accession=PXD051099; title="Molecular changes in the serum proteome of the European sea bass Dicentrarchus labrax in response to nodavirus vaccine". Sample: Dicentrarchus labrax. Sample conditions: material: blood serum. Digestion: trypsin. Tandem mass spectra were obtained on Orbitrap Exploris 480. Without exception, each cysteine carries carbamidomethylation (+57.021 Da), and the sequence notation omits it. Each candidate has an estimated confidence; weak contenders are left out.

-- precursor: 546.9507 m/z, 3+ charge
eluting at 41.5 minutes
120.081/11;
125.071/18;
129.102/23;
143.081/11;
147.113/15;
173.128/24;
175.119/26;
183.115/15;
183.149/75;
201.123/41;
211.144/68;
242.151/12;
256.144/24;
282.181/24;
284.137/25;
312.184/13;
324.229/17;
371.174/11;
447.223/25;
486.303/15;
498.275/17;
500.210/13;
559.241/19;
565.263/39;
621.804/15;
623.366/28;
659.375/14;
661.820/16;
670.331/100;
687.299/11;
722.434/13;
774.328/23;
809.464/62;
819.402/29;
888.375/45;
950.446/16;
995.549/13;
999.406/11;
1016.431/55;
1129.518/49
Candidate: LSVPIIQNSQCSHR 99%
Mods: only the fixed ones | Intensity explained: 67% | Order not fixed by the main ion series: L1-S2, C11-H13
Peak identities: y1+ 175.119; y4+ 559.241; y5+ 687.299; y6+ 774.328; y7+ 888.375; y8+ 1016.431; y9+ 1129.518; y9++ 565.263; y10++ 621.804; y11++ 670.331; y11+++ 447.223; b2+ 201.123; y8-NH3+ 999.406; y8-NH3++ 500.210; y11-NH3++ 661.820; b2-H2O+ 183.115; b3-H2O+ 282.181; a2+ 173.128; int PI-CO 183.149; int PI 211.144; int IQ 242.151; int PII 324.229